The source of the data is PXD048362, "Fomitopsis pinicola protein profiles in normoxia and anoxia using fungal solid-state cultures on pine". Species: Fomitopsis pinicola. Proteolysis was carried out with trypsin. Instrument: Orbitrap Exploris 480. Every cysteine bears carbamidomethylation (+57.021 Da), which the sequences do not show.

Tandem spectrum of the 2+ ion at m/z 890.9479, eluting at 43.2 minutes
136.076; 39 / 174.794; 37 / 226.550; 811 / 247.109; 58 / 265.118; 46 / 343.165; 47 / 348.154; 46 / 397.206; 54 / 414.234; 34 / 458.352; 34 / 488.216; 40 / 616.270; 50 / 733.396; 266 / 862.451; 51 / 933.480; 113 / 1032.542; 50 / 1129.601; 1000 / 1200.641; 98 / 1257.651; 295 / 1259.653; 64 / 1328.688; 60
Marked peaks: y6 (733.396), y7 (862.451), y8 (933.480), y9 (1032.542), y10 (1129.601), y11 (1200.641), y12 (1257.651), y13 (1328.688), b2 (265.118), b2-18 (247.109), b3-18 (348.154), int PVAE (397.206), Y immonium (136.076)
Ranked matches:
* YTTSAGAPVAEPYAVQR (firm, 99%)
Calculated mass: 1779.8792 Da
Backbone bonds with an ion: 9 of 16
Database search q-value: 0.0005
Protein match: Catalase (FOMPIDRAFT_1147363, S8E811)
Protein positions: 15-31
Residues the ladder does not order: Y1-T2, T3-S4, P12-R17